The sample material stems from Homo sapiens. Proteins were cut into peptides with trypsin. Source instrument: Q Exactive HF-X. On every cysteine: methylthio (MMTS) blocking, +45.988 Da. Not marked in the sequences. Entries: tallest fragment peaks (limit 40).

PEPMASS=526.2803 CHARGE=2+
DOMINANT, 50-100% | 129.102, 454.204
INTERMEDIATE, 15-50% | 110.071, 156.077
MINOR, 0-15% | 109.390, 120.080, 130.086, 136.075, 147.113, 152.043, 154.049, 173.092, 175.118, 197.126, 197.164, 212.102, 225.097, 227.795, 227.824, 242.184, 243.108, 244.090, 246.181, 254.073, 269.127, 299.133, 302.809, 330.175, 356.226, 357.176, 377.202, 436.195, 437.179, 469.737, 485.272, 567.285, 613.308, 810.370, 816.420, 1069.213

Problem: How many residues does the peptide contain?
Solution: 9 residues in total.

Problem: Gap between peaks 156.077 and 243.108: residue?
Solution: A gap of 87.031 fits serine (S), residue mass 87.032.

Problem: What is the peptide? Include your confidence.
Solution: LKNEIPNSH (99%)

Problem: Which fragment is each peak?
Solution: y4+ (454.204); y1+ (156.077); Imm-H (110.071); y2+ (243.108); y7+ (810.370); b2+ (242.184); int. PNS (299.133); y5+ (567.285); y2-H2O+ (225.097); y4-NH3+ (437.179); int. NE (244.090); y4-H2O+ (436.195); b3+ (356.226); int. NEI (357.176); int. PN (212.102); b4+ (485.272); y8++ (469.737)

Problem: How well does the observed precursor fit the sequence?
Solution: By calculation the m/z is 526.2802, which means an error of +0.2 ppm.

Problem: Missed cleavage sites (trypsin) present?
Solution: 1 missed, following K2.

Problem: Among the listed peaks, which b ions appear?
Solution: b2, b3 and b4.